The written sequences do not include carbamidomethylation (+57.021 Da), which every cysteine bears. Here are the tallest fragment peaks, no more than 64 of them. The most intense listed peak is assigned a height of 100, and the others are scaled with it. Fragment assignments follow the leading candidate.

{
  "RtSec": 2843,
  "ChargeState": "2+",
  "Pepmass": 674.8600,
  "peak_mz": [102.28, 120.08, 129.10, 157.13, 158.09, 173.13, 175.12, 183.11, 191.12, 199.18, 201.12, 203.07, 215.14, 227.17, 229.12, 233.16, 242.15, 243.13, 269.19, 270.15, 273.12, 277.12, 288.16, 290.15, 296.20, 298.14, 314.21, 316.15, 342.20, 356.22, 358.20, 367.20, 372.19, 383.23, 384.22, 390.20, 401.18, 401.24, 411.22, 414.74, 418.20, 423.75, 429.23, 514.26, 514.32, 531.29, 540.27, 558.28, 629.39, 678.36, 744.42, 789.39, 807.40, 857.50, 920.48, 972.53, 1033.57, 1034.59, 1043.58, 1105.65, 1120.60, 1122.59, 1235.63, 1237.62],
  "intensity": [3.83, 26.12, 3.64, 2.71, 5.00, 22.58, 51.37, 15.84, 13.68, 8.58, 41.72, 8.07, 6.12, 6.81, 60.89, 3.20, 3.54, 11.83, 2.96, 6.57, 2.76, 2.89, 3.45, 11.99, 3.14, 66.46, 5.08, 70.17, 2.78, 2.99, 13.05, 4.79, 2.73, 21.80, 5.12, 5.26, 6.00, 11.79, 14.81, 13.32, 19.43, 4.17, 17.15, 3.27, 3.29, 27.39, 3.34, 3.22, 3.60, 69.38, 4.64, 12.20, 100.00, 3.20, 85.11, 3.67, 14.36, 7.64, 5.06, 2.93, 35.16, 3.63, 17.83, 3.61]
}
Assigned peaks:
175.12: y1
290.15: y2
418.20: y3
531.29: y4
678.36: y5
807.40: y6
920.48: y7
1033.57: y8
1120.60: y9
1235.63: y10
229.12: b2
316.15: b3
429.23: b4
158.09: y1-17
273.12: y2-17
401.18: y3-17
514.26: y4-17
789.39: y6-18
298.14: b3-18
411.22: b4-18
201.12: a2
288.16: a3
401.24: a4
199.18: internal-LL-28
203.07: internal-DS
215.14: internal-LE-28
227.17: internal-LL
242.15: internal-LQ
243.13: internal-LE
277.12: internal-EF
296.20: internal-SLL-18
314.21: internal-SLL
356.22: internal-LLE
372.19: internal-LEF-18
390.20: internal-LEF
120.08: immonium F
Candidates:
* IDSLLEFLQDR [99%]
Modifications: none
Share of listed intensity explained: 82%
Backbone bonds with an ion: 10 of 10
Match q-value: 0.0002
Neutral mass: 1347.705 Da
Order not fixed by the main ion series: none

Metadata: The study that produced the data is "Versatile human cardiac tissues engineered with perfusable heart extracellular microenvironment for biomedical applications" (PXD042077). Organism: Sus scrofa domesticus. Conditions of this sample: material: decellularized heart extracellular matrix hydrogel. Proteins were digested with trypsin. These are HCD spectra acquired on Q Exactive HF.